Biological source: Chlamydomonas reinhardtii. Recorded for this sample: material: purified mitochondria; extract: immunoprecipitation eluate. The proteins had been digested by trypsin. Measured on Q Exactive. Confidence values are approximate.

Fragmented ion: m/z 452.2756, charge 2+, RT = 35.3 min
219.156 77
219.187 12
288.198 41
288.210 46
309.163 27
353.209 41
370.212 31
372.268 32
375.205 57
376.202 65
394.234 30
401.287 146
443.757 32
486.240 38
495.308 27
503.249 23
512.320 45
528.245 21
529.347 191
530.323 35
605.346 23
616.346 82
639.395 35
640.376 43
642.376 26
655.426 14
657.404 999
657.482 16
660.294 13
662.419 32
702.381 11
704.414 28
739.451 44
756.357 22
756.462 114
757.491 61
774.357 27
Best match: FVQQLLR, probability 0.99
Formula: C42H70N12O10
Calculated monoisotopic mass: 902.5338 Da
Precursor error: +3.2 ppm
Precursor neutral mass: 902.537 Da
Stretches of unproven order: L6-R7
Assigned peaks:
y2 288.198
y3 401.287
y4 529.347
y5 657.404
y6 756.462
b3 375.205
b5 616.346
y4-NH3 512.320
y5-NH3 640.376
y6-NH3 739.451
b4-NH3 486.240
prec-NH3++ 443.757